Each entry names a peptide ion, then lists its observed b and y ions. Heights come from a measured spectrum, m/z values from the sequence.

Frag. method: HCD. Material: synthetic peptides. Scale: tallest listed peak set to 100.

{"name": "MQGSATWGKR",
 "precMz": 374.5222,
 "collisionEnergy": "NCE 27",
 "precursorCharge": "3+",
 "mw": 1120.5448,
 "mz_values": [175.119,180.621,260.106,273.661,303.214,324.185,359.703,360.235,403.219,404.160,431.730,495.759,546.315,647.362,718.399,805.432,862.453],
 "intensity_values": [60.0,6.7,22.9,12.6,9.3,39.7,28.5,86.2,24.1,9.2,100.0,18.7,96.5,58.2,21.8,8.8,7.0],
 "assignment": ["y1","y3++","b2","y4++","y2","y5++","y6++","y3","y7++","b4","y8++","y9++","y4","y5","y6","y7","y8"]}

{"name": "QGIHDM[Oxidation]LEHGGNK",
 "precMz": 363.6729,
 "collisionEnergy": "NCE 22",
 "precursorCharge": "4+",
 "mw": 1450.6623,
 "mz_values": [147.113,186.087,188.103,252.133,256.632,261.156,301.145,318.177,321.154,339.487,375.199,377.696,385.173,422.868,435.860,441.875,451.213,508.727,512.258,551.257,577.256,596.264,641.300,653.286,754.384],
 "intensity_values": [13.2,1.4,2.5,1.8,26.5,3.0,1.2,3.8,15.6,7.1,58.5,36.7,100.0,31.8,25.0,80.8,13.8,36.0,25.2,1.5,20.7,1.9,6.6,1.1,2.9],
 "assignment": ["y1","b2","y4++","y7+++","y5++","y2","y8+++","y3","y6++","y9+++","y4","y7++","y10+++","y11+++","b12+++","y12+++","y8++","y9++","y5","b5","y10++","b11++","y6","b12++","y7"]}

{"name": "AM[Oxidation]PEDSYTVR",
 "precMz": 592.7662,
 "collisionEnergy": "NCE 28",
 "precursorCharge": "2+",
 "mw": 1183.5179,
 "mz_values": [175.119,219.080,375.235,483.730,557.248,625.330,740.357,869.400,966.453],
 "intensity_values": [2.8,13.1,1.1,57.3,2.3,6.1,8.9,4.9,100.0],
 "assignment": ["y1","b2","y3","y8++","y9++","y5","y6","y7","y8"]}

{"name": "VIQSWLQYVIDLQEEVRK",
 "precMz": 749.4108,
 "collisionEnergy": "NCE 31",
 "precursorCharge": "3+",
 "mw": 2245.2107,
 "mz_values": [147.113,213.160,303.214,341.218,402.282,428.250,451.259,508.772,531.325,565.314,614.848,660.367,696.380,760.409,788.426,816.951,901.510,909.991,953.507,1016.537,1017.536,1018.536,1129.621,1228.690,1230.688,1391.753,1519.812],
 "intensity_values": [3.2,69.8,11.3,34.7,11.2,14.5,3.7,10.2,11.8,14.5,14.8,20.6,40.2,52.7,29.5,57.6,38.2,37.1,90.4,55.6,100.0,55.9,61.9,40.0,9.8,28.6,11.6],
 "assignment": ["y1","b2","y2","b3","y3","b4","y7++","y8++","y4","y9++","y10++","y5","y11++","y12++","y6","y13++","y7","y14++","y15++","y8","y16++","b8","y9","y10","b10","y11","y12"]}

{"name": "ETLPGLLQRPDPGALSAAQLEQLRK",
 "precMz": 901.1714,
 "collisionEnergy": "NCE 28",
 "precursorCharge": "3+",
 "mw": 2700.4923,
 "mz_values": [147.113,231.098,528.812,544.357,628.870,673.399,741.425,786.483,914.542,985.579,989.545,1046.087,1102.629,1131.140,1143.648,1179.666,1220.663,1236.208,1481.844],
 "intensity_values": [11.4,18.3,7.6,8.6,5.5,7.4,14.9,9.5,12.1,10.0,11.6,16.4,12.2,7.2,18.8,100.0,11.9,7.0,17.3],
 "assignment": ["y1","b2","y9++","y4","y11++","y5","y14++","y6","y7","y8","y18++","y19++","y20++","y21++","y10","y22++","b11","y23++","y14"]}

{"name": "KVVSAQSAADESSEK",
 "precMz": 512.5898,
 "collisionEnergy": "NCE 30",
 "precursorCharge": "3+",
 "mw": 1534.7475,
 "mz_values": [147.113,228.171,276.155,307.187,327.239,347.648,350.703,363.187,383.167,414.271,418.685,450.219,479.254,485.308,579.262,613.367,694.289,700.399,765.326,771.436,836.363,842.473,923.395,957.500],
 "intensity_values": [5.9,2.4,3.8,8.6,11.6,0.5,8.0,5.9,2.9,7.2,1.6,22.9,0.8,33.4,27.1,19.6,64.7,20.8,100.0,11.4,22.7,0.9,35.0,0.6],
 "assignment": ["y1","b2","y2","b6++","b3","y6++","b7++","y3","y7++","b4","y8++","y4","b10++","b5","y5","b6","y6","b7","y7","b8","y8","b9","y9","b10"]}

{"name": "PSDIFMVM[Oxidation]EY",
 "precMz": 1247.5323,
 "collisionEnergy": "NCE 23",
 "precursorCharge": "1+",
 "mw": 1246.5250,
 "mz_values": [300.119,413.203,458.159,557.228,560.271,688.268,691.312,790.380,835.336,937.416,948.421,1063.448,1066.458],
 "intensity_values": [5.1,11.1,9.0,7.2,22.5,20.5,63.8,100.0,27.3,43.8,5.2,2.4,76.2],
 "assignment": ["b3","b4","y3","y4","b5","y5","b6","b7","y6","b8","y7","y8","b9"]}

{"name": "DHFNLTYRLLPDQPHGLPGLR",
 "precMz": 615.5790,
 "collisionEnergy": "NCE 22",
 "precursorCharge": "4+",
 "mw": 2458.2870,
 "mz_values": [175.119,253.093,375.224,400.162,423.751,442.277,487.780,593.820,635.652,637.338,673.346,687.385,736.408,743.378,807.407],
 "intensity_values": [5.2,62.0,12.0,11.8,12.3,10.2,37.2,19.0,5.1,30.5,17.0,27.9,100.0,38.2,9.7],
 "assignment": ["y1","b2","y7++","b3","y8++","y4","y9++","y11++","b16+++","b10++","b17+++","y18+++","y19+++","b12++","b13++"]}

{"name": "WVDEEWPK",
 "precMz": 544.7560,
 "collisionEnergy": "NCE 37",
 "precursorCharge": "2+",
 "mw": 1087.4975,
 "mz_values": [147.113,244.166,286.155,401.182,430.245,530.225,559.287,659.267,688.330,803.357,902.425,942.399],
 "intensity_values": [12.1,100.0,3.5,1.0,16.8,0.7,4.5,2.4,6.1,16.3,8.1,0.2],
 "assignment": ["y1","y2","b2","b3","y3","b4","y4","b5","y5","y6","y7","b7"]}

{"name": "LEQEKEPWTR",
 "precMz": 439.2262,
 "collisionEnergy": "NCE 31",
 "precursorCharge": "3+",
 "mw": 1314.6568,
 "mz_values": [175.119,243.134,276.167,280.153,371.193,408.722,462.246,473.243,500.235,537.272,559.299,601.794,688.341,757.373,816.436,945.479],
 "intensity_values": [33.5,21.3,16.0,26.1,2.0,8.8,20.4,3.8,2.9,11.0,100.0,28.7,26.8,2.3,14.1,7.6],
 "assignment": ["y1","b2","y2","y4++","b3","y6++","y3","y7++","b4","y8++","y4","y9++","y5","b6","y6","y7"]}

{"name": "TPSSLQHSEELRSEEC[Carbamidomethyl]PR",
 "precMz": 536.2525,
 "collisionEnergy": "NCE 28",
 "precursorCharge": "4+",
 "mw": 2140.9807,
 "mz_values": [175.119,199.108,272.172,286.140,376.190,419.706,432.202,486.256,510.232,523.756,548.749,552.918,561.245,588.277,590.613,614.314,619.623,648.634,652.799,680.985,696.315,764.844,777.320,828.873,885.415,928.931,972.447],
 "intensity_values": [0.5,14.6,1.3,0.8,2.6,0.7,1.5,0.6,8.1,17.9,0.9,1.7,1.7,5.0,6.6,4.0,19.9,100.0,12.4,46.4,34.6,22.4,1.6,9.1,1.9,2.0,2.0],
 "assignment": ["y1","b2","y2","b3","b7++","b8++","y3","b5","y12+++","y8++","b10++","y13+++","y4","y9++","y14+++","b6","y15+++","y16+++","y10++","y17+++","y11++","y12++","y6","y13++","y14++","y15++","y16++"]}

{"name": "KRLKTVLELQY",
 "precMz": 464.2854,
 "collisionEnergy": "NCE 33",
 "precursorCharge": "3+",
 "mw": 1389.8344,
 "mz_values": [182.081,285.203,310.140,314.219,363.753,398.287,420.295,484.816,541.358,605.388,726.498,839.583,968.625,1081.709],
 "intensity_values": [100.0,2.6,3.1,2.8,4.2,3.4,25.2,63.8,56.2,11.0,14.9,16.5,22.0,2.7],
 "assignment": ["y1","b2","y2","b5++","b6++","b3","b7++","b8++","b9++","b10++","b6","b7","b8","b9"]}

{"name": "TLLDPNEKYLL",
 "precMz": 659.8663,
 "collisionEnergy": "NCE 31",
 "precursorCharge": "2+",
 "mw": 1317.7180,
 "mz_values": [132.102,215.139,245.186,328.223,438.745,443.250,536.344,665.387,779.430,876.483,911.483,991.509,1074.547,1104.594,1187.631],
 "intensity_values": [14.6,100.0,9.8,9.3,26.5,10.4,9.8,4.3,5.9,58.8,8.9,17.9,21.7,13.0,5.8],
 "assignment": ["y1","b2","y2","b3","y7++","b4","y4","y5","y6","y7","b8","y8","b9","y9","b10"]}

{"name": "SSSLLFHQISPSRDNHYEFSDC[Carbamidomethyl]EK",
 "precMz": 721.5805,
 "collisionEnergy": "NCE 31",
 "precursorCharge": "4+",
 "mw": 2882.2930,
 "mz_values": [147.113,175.071,262.103,375.187,436.186,507.274,638.245,657.322,700.336,750.327,778.370,778.397,785.313,799.350,835.418,837.045,874.740,892.371,900.457,903.750,914.356,932.761,935.887,1056.458],
 "intensity_values": [40.6,43.7,15.5,28.9,29.6,10.4,16.4,27.9,30.6,86.0,20.3,20.3,39.6,92.7,39.0,60.8,30.1,18.2,18.9,100.0,27.0,30.5,48.2,48.6],
 "assignment": ["y1","b2","b3","b4","y3","b9++","y5","b17+++","b18+++","y18+++","b20+++","b14++","y6","y19+++","b15++","y20+++","y21+++","y14++","b8","y22+++","y7","y23+++","y15++","y17++"]}